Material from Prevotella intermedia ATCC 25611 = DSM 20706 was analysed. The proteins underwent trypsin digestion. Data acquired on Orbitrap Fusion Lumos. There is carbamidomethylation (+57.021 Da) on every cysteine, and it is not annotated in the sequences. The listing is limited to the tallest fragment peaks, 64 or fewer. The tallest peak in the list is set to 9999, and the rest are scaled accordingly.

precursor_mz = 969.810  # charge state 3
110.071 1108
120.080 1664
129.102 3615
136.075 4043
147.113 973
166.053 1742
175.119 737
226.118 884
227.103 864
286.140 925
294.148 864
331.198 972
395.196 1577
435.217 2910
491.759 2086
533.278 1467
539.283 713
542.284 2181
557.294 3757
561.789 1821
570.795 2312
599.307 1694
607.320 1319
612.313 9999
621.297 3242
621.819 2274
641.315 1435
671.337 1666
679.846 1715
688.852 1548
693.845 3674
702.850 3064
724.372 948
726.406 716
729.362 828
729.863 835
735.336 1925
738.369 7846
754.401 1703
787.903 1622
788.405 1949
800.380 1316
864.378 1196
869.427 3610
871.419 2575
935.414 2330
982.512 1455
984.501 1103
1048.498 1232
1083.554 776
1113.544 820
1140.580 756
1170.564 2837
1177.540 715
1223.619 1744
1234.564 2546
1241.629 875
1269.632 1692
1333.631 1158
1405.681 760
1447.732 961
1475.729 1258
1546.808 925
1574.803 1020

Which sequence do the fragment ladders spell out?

The neutral mass of the precursor (m/z 969.810, 3+) is 2906.408 Da.

y ladder, starting at 19.018 for water plus a proton, read from the C-terminus:
y1 147.113: +128.095 = K
y2 294.148: +147.035 = M(+15.99)
y3 395.196: +101.048 = T
y5 621.297: +226.101 = a gap, perhaps E + P
y6 735.336: +114.039 = N
y7 864.378: +129.042 = E
y8 935.414: +71.036 = A
y9 1048.498: +113.084 = L/I
y10 1177.540: +129.042 = E
y11 1234.564: +57.024 = G
y12 1333.631: +99.067 = V
From the final y ion to the whole peptide (MH+): 1573.78 = a stretch of undetermined residues

b ladder, starting at 1.007 for a proton, read from the N-terminus:
b(n) 641.315: +640.308 = a stretch of undetermined residues
b(n) 754.401: +113.086 = L/I
b(n) 869.427: +115.026 = D
b(n) 982.512: +113.085 = L/I
b(n) 1083.554: +101.042 = T
b(n) 1140.580: +57.026 = G
b(n) 1241.629: +101.049 = T
b(n) 1475.729: +234.100 = a gap, perhaps A + Y, or F + S, or H + P
b(n) 1574.803: +99.074 = V

Sequence with mass gaps: <gap 640.308>LDLTGT<gap 234.100>VVGELAEN<gap 226.101>TM(+15.99)K. L = Leu or Ile.

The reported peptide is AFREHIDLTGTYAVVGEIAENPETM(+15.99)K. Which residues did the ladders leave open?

The gap of 640.308 is AFREH, calculated 640.308.
The gap of 234.100 is YA, calculated 234.100.
The gap of 226.101 is PE, calculated 226.095.
Calculated mass 2906.412 Da; observed 2906.408 Da.

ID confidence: 99%
Fragment assignments: [(110.071, "Imm-H"), (120.080, "Imm-F"), (129.102, "y1-H2O"), (136.075, "Imm-Y"), (147.113, "y1"), (227.103, "PE internal"), (286.140, "VGE internal"), (294.148, "y2"), (331.198, "y3-CH4SO"), (395.196, "y3"), (435.217, "b7²⁺"), (491.759, "b8²⁺"), (533.278, "b9-H2O²⁺"), (542.284, "b9²⁺"), (557.294, "y5-CH4SO"), (561.789, "b10-H2O²⁺"), (570.795, "b10²⁺"), (612.313, "b11-H2O²⁺"), (621.297, "y5"), (641.315, "b5"), (671.337, "y6-CH4SO"), (693.845, "b12-H2O²⁺"), (702.850, "b12²⁺"), (726.406, "a6"), (729.362, "b13-H2O²⁺"), (729.863, "b13-H2O²⁺ 13C"), (735.336, "y6"), (738.369, "b13²⁺"), (754.401, "b6"), (787.903, "b14²⁺"), (788.405, "b14²⁺ 13C"), (800.380, "y7-CH4SO"), (864.378, "y7"), (869.427, "b7"), (871.419, "y8-CH4SO"), (935.414, "y8"), (982.512, "b8"), (984.501, "y9-CH4SO"), (1048.498, "y9"), (1083.554, "b9"), (1113.544, "y10-CH4SO"), (1140.580, "b10"), (1170.564, "y11-CH4SO"), (1177.540, "y10"), (1223.619, "b11-H2O"), (1234.564, "y11"), (1241.629, "b11"), (1269.632, "y12-CH4SO"), (1333.631, "y12"), (1447.732, "a13"), (1475.729, "b13"), (1546.808, "a14"), (1574.803, "b14")]